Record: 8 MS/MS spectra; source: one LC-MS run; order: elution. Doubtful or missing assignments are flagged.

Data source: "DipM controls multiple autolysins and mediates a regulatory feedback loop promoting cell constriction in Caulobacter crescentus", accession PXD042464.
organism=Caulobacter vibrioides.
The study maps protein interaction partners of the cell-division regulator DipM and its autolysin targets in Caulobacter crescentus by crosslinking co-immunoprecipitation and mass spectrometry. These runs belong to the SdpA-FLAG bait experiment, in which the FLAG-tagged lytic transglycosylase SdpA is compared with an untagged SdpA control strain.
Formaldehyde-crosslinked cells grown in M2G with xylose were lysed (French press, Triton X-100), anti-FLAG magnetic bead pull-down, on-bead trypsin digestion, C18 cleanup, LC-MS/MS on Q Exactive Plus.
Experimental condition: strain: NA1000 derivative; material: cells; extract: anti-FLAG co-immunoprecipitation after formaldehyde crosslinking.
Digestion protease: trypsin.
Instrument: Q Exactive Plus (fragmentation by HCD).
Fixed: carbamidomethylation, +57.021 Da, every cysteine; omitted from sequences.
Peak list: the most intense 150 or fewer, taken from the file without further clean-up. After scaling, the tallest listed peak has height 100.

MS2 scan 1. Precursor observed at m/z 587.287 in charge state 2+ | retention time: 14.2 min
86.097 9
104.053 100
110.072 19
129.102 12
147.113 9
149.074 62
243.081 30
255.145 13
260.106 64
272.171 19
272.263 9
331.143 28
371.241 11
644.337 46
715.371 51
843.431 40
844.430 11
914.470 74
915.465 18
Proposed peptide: MQAQASGEVPR, high
Calculated monoisotopic mass: 1172.5608 Da; Intensity explained: 81%; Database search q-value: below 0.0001; Measured neutral mass: 1172.559 Da; Residues whose order the peaks leave open: M1-Q2, S6-E8, P10-R11
Peaks accounted for:
imm. M 104.05
y9 914.47
b2 260.11
y7 715.37
y6 644.34
y8 843.43
b2-NH3 243.08
b3 331.14
y2 272.17
y9 iso1 915.47
y2-NH3 255.15
y8 iso1 844.43
y3 371.24

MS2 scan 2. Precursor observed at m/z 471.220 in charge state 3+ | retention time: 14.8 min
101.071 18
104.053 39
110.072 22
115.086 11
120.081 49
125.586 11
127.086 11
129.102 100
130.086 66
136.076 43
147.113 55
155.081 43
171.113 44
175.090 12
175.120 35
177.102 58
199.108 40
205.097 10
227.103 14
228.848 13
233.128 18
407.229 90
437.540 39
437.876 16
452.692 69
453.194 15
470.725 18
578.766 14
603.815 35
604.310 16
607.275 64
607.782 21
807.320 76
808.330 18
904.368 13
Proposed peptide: TPGAEYDRDPYK, fairly high
Calculated monoisotopic mass: 1410.6416 Da; Intensity explained: 49%; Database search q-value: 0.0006; Measured neutral mass: 1410.638 Da; Residues whose order the peaks leave open: A4-D9, P10-Y11
Peaks accounted for:
y1-H2O 129.10
y3 407.23
y1-NH3 130.09
y10++ 607.28
y1 147.11
a2 171.11
imm. Y 136.08
b2 199.11
y11+++ 437.54
y10++ iso1 607.78
y11+++ iso1 437.88
y9++ 578.77

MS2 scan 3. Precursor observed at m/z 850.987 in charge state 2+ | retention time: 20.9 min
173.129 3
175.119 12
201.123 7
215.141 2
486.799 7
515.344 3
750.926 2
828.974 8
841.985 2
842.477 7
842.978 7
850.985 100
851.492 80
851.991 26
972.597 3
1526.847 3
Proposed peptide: TVIAQTDTKVEALRR, fairly high
Calculated monoisotopic mass: 1699.9581 Da; Intensity explained: 96%; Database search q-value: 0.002; Measured neutral mass: 1699.959 Da; Residues whose order the peaks leave open: T1-V2, I3-D7, T8-E11, A12-R14
Peaks accounted for:
prec++ 850.99
prec++ iso1 851.49
prec++ iso2 851.99
y1 175.12
prec-NH3++ 842.48
b2 201.12
prec-NH3++ iso1 842.98
y8++ 486.80
y8 972.60
a2 173.13
b14 1526.85
y4 515.34
prec-H2O++ 841.99
y13++ 750.93

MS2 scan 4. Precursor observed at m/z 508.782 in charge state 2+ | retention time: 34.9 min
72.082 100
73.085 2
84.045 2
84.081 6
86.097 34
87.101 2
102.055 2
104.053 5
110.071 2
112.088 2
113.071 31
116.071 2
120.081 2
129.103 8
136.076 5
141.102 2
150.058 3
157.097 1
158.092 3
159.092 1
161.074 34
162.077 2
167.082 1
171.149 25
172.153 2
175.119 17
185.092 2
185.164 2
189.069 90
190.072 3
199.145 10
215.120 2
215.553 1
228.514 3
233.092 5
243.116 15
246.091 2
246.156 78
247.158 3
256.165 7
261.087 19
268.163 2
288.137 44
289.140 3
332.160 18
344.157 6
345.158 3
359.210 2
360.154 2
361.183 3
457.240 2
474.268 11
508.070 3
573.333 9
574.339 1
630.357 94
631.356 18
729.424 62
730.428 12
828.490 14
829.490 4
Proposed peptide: GMVVGVIDAR, high
Calculated monoisotopic mass: 1015.5485 Da; Intensity explained: 84%; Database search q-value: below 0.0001; Measured neutral mass: 1015.549 Da; Residues whose order the peaks leave open: G1-M2
Peaks accounted for:
imm. V 72.08
y6 630.36
b2 189.07
y2 246.16
y7 729.42
b3 288.14
imm. L/I 86.10
a2 161.07
int. VV-CO 171.15
y6 iso1 631.36
y1 175.12
y8 828.49
y7 iso1 730.43
y4 474.27
int. VV 199.15
y5 573.33
int. VG-CO 129.10
int. VVG 256.17
y3-NH3 344.16
imm. M 104.05
y8 iso1 829.49
y3 361.18
y1-NH3 158.09
y2 iso1 247.16
y3-NH3 iso1 345.16
b2 iso1 190.07
b3 iso1 289.14
a2 iso1 162.08
imm. L/I iso1 87.10
y4-NH3 457.24
imm. V iso1 73.09
int. VV-CO iso1 172.15
imm. R-NH3 112.09
y5 iso1 574.34
int. VG 157.10

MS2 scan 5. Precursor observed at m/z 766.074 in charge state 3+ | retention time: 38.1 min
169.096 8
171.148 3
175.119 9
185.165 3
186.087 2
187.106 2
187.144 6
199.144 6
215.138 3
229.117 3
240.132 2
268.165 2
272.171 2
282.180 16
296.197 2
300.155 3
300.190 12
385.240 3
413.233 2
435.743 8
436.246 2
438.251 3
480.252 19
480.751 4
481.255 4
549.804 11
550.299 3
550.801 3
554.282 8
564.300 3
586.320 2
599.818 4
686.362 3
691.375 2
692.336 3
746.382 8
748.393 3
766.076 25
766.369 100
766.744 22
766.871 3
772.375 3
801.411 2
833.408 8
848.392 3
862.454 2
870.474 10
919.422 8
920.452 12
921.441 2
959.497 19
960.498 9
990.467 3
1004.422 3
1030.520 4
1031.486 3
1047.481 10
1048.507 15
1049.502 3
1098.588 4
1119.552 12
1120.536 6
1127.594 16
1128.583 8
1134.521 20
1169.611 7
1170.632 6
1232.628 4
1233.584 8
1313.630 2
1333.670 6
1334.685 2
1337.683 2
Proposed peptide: KGHYSLLAIDAPAPAVKEMER, high
Calculated monoisotopic mass: 2295.2045 Da; Intensity explained: 33%; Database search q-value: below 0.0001; Measured neutral mass: 2295.200 Da; Residues whose order the peaks leave open: K1-L6, L7-A8, A15-V16, K17-E20
Peaks accounted for:
prec+++ 766.08
y8++ 480.25
y8 959.50
y10 1127.59
b10++ 549.80
b8 870.47
y1 175.12
y8 iso1 960.50
b8++ 435.74
b2-NH3 169.10
b11 1169.61
b10 1098.59
y8++ iso1 480.75
y8++ iso2 481.26
y9 1030.52
y11++ 599.82
y10++ 564.30
int. AID 300.16
b6 686.36
y5 692.34
y12 1313.63
int. PAV 268.17
b8++ iso1 436.25
y7 862.45
int. APA 240.13

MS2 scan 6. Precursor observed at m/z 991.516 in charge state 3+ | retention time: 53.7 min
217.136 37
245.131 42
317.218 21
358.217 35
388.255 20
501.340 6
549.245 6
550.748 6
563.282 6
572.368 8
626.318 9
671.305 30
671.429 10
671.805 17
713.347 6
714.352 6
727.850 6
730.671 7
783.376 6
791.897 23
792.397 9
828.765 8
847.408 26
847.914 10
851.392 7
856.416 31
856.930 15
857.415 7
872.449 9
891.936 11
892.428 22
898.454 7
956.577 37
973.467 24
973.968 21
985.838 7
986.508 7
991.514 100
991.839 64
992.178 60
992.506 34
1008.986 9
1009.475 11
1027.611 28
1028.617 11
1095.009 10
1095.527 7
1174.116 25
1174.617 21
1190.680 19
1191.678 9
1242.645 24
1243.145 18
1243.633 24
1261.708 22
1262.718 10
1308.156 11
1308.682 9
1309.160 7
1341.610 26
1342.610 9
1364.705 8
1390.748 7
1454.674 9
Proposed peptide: MLLMHSNNREDIKEAYAGDIVALAGLK, high
Calculated monoisotopic mass: 2971.5259 Da; Intensity explained: 85%; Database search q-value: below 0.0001; Measured neutral mass: 2971.526 Da; Residues whose order the peaks leave open: M1-L2, N7-D11, G18-D19, I20-V21, G25-K27
Peaks accounted for:
prec+++ 991.51
prec+++ iso1 991.84
prec+++ iso2 992.18
b2 245.13
a2 217.14
y10 956.58
b3 358.22
prec+++ iso3 992.51
b14++ 856.42
b11++ 671.31
y11 1027.61
b14-H2O++ 847.41
b11 1341.61
y22++ 1174.12
b16++ 973.47
y23++ 1242.65
b13++ 791.90
y13 1261.71
y22++ iso1 1174.62
y3 317.22
b16++ iso1 973.97
y4 388.26
y12 1190.68
y23++ iso1 1243.15
b11++ iso1 671.81
y24++ 1308.16
b15++ 891.94
y11 iso1 1028.62
y13 iso1 1262.72
b14-H2O++ iso1 847.91
b19++ 1095.01
b11 iso1 1342.61
b17++ 1008.99
y12 iso1 1191.68
b13++ iso1 792.40
b12 1454.67
b5 626.32
y24+++ 872.45
y6 572.37
y25++ 1364.71
y14 1390.75
prec-NH3+++ 985.84
y5 501.34
b12++ 727.85
b13-NH3++ 783.38
b6 713.35

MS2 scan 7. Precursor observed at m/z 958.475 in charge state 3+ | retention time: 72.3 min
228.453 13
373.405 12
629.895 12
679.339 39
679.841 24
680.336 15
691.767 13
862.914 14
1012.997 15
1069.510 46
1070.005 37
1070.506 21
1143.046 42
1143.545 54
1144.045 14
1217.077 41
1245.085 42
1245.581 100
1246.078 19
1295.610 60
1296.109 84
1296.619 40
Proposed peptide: ALVTGFFNGELTCRPWFEAPELYR, low
Measured neutral mass: 2872.403 Da
Peaks accounted for:
y20++ iso1 1245.58
y21++ iso1 1296.11
y21++ 1295.61
y18++ iso1 1143.55
y17++ 1069.51
y20++ 1245.09
y18++ 1143.05
y21++ iso2 1296.62
y17++ iso1 1070.01
y17++ iso2 1070.51
y20++ iso2 1246.08
y18++ iso2 1144.05
y13++ 862.91

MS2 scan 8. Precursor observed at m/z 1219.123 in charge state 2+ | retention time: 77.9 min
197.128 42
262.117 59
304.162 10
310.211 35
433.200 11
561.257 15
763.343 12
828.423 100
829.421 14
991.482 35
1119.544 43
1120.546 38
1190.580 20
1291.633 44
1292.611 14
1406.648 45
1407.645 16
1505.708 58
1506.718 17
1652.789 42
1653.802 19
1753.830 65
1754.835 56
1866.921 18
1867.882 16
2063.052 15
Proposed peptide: FNLPVITFVDTAGAYPGLGAEER, high
Calculated monoisotopic mass: 2436.2325 Da; Intensity explained: 95%; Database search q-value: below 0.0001; Measured neutral mass: 2436.231 Da; Residues whose order the peaks leave open: F1-N2, P4-V5, G13-A14, P16-L18, G19-A20, E22-R23
Peaks accounted for:
y8 828.42
y17 1753.83
b2 262.12
y15 1505.71
y17 iso1 1754.84
y14 1406.65
y13 1291.63
y11 1119.54
y16 1652.79
int. PV 197.13
y11 iso1 1120.55
int. LPV 310.21
y9 991.48
y12 1190.58
y16 iso1 1653.80
y18 1866.92
y15 iso1 1506.72
y14 iso1 1407.65
y5 561.26
y20 2063.05
y8 iso1 829.42
y3 433.20
y2 304.16